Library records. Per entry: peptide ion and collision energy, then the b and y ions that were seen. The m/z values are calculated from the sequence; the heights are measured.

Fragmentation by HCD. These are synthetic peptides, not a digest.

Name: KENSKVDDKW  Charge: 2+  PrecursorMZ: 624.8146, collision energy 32
(205.097, 173) y1
(333.192, 214) y2
(448.219, 153) y3
(522.770, 999) b9++
(563.246, 92) y4
(587.315, 163) b5
(662.314, 82) y5
(686.383, 143) b6
(801.410, 275) b7
(916.437, 500) b8
(991.484, 204) y8
(1044.532, 163) b9
(1120.527, 184) y9

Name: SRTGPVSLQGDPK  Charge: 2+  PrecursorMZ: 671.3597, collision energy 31
(147.113, 60) y1
(244.166, 999) y2
(416.214, 20) y4
(544.273, 10) y5
(598.331, 30) b6
(685.363, 20) b7
(744.389, 10) y7
(798.447, 20) b8
(926.505, 30) b9
(983.527, 10) b10
(1098.554, 799) b11

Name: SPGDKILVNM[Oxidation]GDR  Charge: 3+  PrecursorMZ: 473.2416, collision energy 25
(175.119, 91) y1
(185.092, 236) b2
(242.114, 18) b3
(247.605, 36) y4++
(304.626, 218) y5++
(347.167, 291) y3
(354.161, 91) y6++
(356.205, 91) b7++
(357.140, 18) b4
(405.740, 91) b8++
(410.703, 18) y7++
(462.761, 55) b9++
(485.235, 55) b5
(494.203, 273) y4
(531.292, 73) y9++
(536.279, 36) b10++
(588.806, 73) y10++
(598.320, 164) b6
(608.246, 690) y5
(617.316, 999) y11++
(665.843, 182) y12++
(707.314, 200) y6
(711.404, 327) b7
(810.472, 109) b8
(820.398, 127) y7
(924.515, 18) b9
(933.482, 36) y8

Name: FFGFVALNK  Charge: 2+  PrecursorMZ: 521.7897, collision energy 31
(147.113, 210) y1
(261.156, 240) y2
(295.144, 270) b2
(352.166, 90) b3
(374.240, 130) y3
(445.277, 150) y4
(544.345, 140) y5
(691.414, 60) y6
(748.435, 999) y7
(895.504, 280) y8

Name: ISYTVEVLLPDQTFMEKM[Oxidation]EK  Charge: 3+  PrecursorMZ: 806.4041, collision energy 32
(147.113, 60) y1
(201.123, 400) b2
(276.155, 20) y2
(364.187, 50) b3
(423.191, 60) y3
(465.234, 100) b4
(551.286, 110) y4
(564.303, 30) b5
(594.275, 80) y9++
(651.789, 50) y10++
(680.328, 100) y5
(693.345, 50) b6
(700.315, 999) y11++
(756.857, 310) y12++
(792.414, 50) b7
(811.369, 100) y6
(813.399, 160) y13++
(862.934, 100) y14++
(905.498, 20) b8
(927.455, 140) y15++
(958.437, 100) y7
(976.989, 50) y16++
(1059.485, 70) y8
(1152.561, 30) y19++
(1187.543, 80) y9
(1302.570, 50) y10
(1399.623, 809) y11
(1512.707, 100) y12
(1625.791, 40) y13

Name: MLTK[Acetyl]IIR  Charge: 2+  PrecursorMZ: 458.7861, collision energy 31
(175.119, 110) y1
(245.132, 110) b2
(286.200, 20) y4++
(288.203, 80) y2
(336.724, 80) y5++
(346.180, 20) b3
(393.266, 30) y6++
(401.287, 170) y3
(571.393, 220) y4
(672.440, 999) y5
(785.524, 290) y6

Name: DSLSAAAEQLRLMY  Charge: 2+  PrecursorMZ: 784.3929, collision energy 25
(182.081, 120) y1
(203.066, 60) b2
(313.122, 340) y2
(316.150, 120) b3
(403.182, 180) b4
(426.206, 120) y3
(474.219, 100) b5
(545.257, 210) b6
(571.794, 999) b11++
(582.307, 380) y4
(583.305, 60) y10++
(616.294, 140) b7
(626.821, 30) y11++
(628.336, 539) b12++
(683.363, 30) y12++
(693.856, 120) b13++
(695.391, 190) y5
(745.336, 60) b8
(823.449, 170) y6
(873.395, 50) b9
(952.492, 240) y7
(986.479, 90) b10
(1023.529, 350) y8
(1094.566, 330) y9
(1142.580, 230) b11
(1165.603, 150) y10
(1252.635, 170) y11
(1255.664, 320) b12
(1386.705, 50) b13

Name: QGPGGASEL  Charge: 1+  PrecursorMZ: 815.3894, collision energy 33
(186.087, 69) b2
(261.145, 69) y2
(283.140, 586) b3
(340.162, 276) b4
(348.177, 69) y3
(397.183, 69) b5
(468.220, 138) b6
(555.252, 34) b7
(630.309, 999) y7
(684.295, 276) b8
(687.331, 172) y8

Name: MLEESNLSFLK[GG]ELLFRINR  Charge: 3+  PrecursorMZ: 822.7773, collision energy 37
(175.119, 280) y1
(245.132, 420) b2
(289.162, 70) y2
(374.174, 130) b3
(402.246, 90) y3
(466.295, 100) y7++
(651.886, 100) y9++
(708.428, 110) y10++
(781.962, 160) y11++
(825.478, 629) y12++
(882.020, 350) y13++
(931.584, 60) y7
(939.041, 270) y14++
(982.557, 699) y15++
(1047.079, 629) y16++
(1111.600, 999) y17++
(1168.142, 160) y18++

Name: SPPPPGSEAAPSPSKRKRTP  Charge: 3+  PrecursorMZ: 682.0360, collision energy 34
(185.092, 230) b2
(282.145, 90) b3
(379.198, 20) b4
(577.344, 30) y10++
(612.862, 10) y11++
(648.381, 40) y12++
(712.902, 30) y13++
(784.929, 60) y15++
(833.455, 380) y16++
(881.982, 549) y17++
(930.508, 999) y18++

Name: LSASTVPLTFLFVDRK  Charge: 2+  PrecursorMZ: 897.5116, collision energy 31
(147.113, 40) y1
(201.123, 50) b2
(272.160, 20) b3
(303.214, 70) y2
(418.241, 10) y3
(460.240, 30) b5
(513.293, 20) y8++
(517.309, 20) y4
(559.309, 20) b6
(618.361, 90) y10++
(664.378, 30) y5
(667.895, 20) y11++
(777.462, 30) y6
(924.530, 40) y7
(1025.578, 50) y8
(1138.662, 30) y9
(1235.715, 999) y10
(1334.783, 80) y11
(1435.831, 50) y12
(1522.863, 20) y13
(1593.900, 10) y14

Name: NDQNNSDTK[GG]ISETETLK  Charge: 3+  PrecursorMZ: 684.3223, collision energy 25
(147.113, 40) y1
(230.077, 130) b2
(260.197, 20) y2
(358.136, 90) b3
(361.245, 40) y3
(404.208, 30) y7++
(460.750, 40) y8++
(472.179, 50) b4
(490.287, 50) y4
(566.237, 70) b9++
(581.819, 110) y9++
(586.222, 30) b5
(591.335, 150) y5
(622.779, 20) b10++
(632.343, 130) y10++
(666.295, 40) b11++
(689.857, 20) y11++
(720.377, 190) y6
(733.373, 90) y12++
(788.281, 50) b7
(790.394, 120) y13++
(807.409, 999) y7
(847.416, 240) y14++
(889.328, 50) b8
(911.445, 130) y15++
(920.494, 450) y8
(968.958, 100) y16++
(1131.466, 60) b9
(1162.631, 30) y9
(1263.679, 20) y10

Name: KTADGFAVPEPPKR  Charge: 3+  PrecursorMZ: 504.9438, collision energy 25
(175.119, 36) y1
(249.163, 200) y4++
(346.174, 109) b7++
(362.211, 999) y6++
(395.708, 36) b8++
(400.267, 18) y3
(411.745, 36) y7++
(416.214, 18) b4
(444.235, 18) b9++
(473.235, 18) b5
(497.319, 454) y4
(605.809, 36) b12++
(620.304, 91) b6
(626.362, 54) y5
(642.341, 36) y12++
(691.341, 636) b7
(692.865, 109) y13++
(723.415, 836) y6
(790.409, 472) b8
(1016.505, 36) b10

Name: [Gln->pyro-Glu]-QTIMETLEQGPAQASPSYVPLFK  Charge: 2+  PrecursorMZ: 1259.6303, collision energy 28
(294.181, 120) y2
(326.171, 50) b3
(457.212, 160) b4
(504.318, 999) y4
(586.254, 160) b5
(603.386, 110) y5
(687.302, 210) b6
(800.386, 90) b7
(929.428, 100) b8
(950.535, 280) y8
(1037.567, 250) y9
(1097.048, 20) y20++
(1108.604, 170) y10
(1114.509, 230) b10
(1236.662, 40) y11
(1404.752, 280) y13
(1461.774, 310) y14
(1481.694, 90) b14
(1589.832, 100) y15
(1718.875, 80) y16